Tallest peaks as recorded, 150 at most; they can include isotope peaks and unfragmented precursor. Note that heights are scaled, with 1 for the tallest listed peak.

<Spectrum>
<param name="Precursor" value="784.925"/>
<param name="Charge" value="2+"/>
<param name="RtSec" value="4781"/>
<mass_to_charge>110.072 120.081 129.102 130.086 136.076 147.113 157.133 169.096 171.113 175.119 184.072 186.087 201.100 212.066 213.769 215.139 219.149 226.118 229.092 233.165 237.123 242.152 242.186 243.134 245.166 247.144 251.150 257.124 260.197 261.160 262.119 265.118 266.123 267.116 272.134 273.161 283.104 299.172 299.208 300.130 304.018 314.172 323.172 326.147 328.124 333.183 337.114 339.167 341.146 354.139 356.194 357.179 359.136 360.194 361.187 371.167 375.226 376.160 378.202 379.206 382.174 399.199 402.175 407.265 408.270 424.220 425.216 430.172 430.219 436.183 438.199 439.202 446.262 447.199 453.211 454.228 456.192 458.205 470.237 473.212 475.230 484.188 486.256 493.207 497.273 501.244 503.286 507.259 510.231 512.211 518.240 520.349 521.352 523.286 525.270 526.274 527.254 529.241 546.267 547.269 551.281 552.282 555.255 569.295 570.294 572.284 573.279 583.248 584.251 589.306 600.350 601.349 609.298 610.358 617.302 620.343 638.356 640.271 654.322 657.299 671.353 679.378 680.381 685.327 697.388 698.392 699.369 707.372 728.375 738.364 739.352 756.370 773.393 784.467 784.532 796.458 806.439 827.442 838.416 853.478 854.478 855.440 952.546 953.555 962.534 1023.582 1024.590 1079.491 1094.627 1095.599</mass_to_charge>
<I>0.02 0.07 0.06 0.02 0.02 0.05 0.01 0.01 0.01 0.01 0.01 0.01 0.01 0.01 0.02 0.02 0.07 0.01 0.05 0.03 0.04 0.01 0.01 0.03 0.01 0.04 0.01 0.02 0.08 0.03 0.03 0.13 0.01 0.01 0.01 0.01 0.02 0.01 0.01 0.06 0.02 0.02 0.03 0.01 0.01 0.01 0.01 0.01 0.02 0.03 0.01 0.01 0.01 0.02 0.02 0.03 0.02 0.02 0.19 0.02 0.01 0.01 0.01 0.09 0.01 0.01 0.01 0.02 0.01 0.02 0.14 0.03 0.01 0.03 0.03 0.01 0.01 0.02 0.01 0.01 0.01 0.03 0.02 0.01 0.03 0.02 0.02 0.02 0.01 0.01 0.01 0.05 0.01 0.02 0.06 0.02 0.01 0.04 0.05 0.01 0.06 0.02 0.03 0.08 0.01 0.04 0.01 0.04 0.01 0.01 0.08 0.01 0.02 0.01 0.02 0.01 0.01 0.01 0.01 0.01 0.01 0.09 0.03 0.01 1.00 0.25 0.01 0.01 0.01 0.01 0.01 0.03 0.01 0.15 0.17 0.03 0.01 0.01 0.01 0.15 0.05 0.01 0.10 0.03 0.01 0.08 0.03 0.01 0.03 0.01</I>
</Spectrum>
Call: VFNNAAVGVPPQDLK
ID confidence: high
Mods: none | Molecular formula: C71H113N19O21 | Calculated mass: 1567.8358 Da | Intensity explained: 59% | Backbone bonds with an ion: 12 of 14 | Source protein: Acyl-[acyl-carrier-protein]--UDP-N-acetylglucosamine O-acyltransferase (lpxA, A0AAI8MPU1) | Taxon: Helicobacter cinaedi | Residues the ladder does not order: V1-F2
What each peak is: y6+ = 697.39, y6+ 13C = 698.39, y8+ = 853.48, internal PPQD = 438.20, y9+ = 952.55, y6-H2O+ = 679.38, y10+ = 1023.58, y2+ = 260.20, immonium F = 120.08, a2+ = 219.15, internal NNA = 300.13, internal PPQDL = 551.28, y1-H2O+ = 129.10, y8+ 13C = 854.48, y1+ = 147.11, internal NN = 229.09, b5+ = 546.27, b2+ = 247.14, b5-NH3+ = 529.24, internal FNNA = 447.20, y7+ = 796.46, internal FN = 262.12, y9+ 13C = 953.56, y10+ 13C = 1024.59, y6-H2O+ 13C = 680.38, internal NNAA = 371.17, b8-NH3+ = 756.37, internal PPQD 13C = 439.20, internal PPQ = 323.17, y11+ = 1094.63, y4+ = 503.29, b3+ = 361.19, y1-NH3+ = 130.09, b6+ = 617.30, b4-NH3+ = 458.21, internal PQD = 341.15, internal NAA = 257.12, y3+ = 375.23, internal PPQDL 13C = 552.28, y4-NH3+ = 486.26, internal FNN = 376.16, internal PQDL = 454.23, b5+ 13C = 547.27, b9-NH3+ = 855.44, b8+ = 773.39, internal NA = 186.09, internal NAAV = 356.19, y2-H2O+ = 242.19, internal PQ = 226.12, internal AAV = 242.15, a6+ = 589.31, internal AAVG = 299.17, b4+ = 475.23, internal QDL = 357.18, internal NN-CO = 201.10, internal AV = 171.11

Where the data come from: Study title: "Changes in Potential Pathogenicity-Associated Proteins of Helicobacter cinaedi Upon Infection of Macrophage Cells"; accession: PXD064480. The sample material stems from Helicobacter cinaedi CCUG 18818 = ATCC BAA-847. Recorded for this sample: strain: ATCC BAA-847. Proteins were proteolysed with trypsin. Tandem mass spectra were obtained on Q Exactive HF.